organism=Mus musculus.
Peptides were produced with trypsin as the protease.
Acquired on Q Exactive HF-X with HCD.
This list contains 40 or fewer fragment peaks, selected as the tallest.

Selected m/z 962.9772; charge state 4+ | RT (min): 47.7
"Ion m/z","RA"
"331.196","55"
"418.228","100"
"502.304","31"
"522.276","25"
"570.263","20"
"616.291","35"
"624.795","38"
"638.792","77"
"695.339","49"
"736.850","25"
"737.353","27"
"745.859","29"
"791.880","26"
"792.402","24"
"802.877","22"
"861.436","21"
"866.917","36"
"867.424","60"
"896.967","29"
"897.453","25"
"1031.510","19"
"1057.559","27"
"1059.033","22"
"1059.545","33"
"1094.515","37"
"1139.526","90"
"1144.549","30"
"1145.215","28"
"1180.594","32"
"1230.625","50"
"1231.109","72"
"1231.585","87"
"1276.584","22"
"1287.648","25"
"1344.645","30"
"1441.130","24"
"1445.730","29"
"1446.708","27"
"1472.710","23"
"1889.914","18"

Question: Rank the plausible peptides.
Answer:
#1 DLHRYPNQDHLTNQNLPPIHTLHQQTFGDSPSK (99%)

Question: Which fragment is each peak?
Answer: y3+ at 331.196; y4+ at 418.228; y7+ at 737.353; y10+ at 1094.515; y11+ at 1231.585; y11++ at 616.291; y12+ at 1344.645; y13+ at 1445.730; y14++ at 791.880; y16++ at 896.967; y17+ at 1889.914; y19++ at 1059.033; y22++ at 1230.625; b4+ at 522.276; b9+ at 1139.526; b9++ at 570.263; b10+ at 1276.584; b10++ at 638.792; b11++ at 695.339; b12++ at 745.859; b13++ at 802.877; b14++ at 866.917; b29+++ at 1144.549; b12-H2O+ at 1472.710; b12-H2O++ at 736.850; b14++ iso1 at 867.424

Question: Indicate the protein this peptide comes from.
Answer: Methylcytosine dioxygenase TET2 (Tet2, Q4JK59), residues 1584 to 1616.

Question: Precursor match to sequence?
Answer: The expected m/z is 962.9767, making the error +0.5 ppm.

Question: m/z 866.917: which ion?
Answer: Peak m/z 866.917 -> b14++: the first 14 residues (DLHRYPNQDHLTNQ), charge 2+.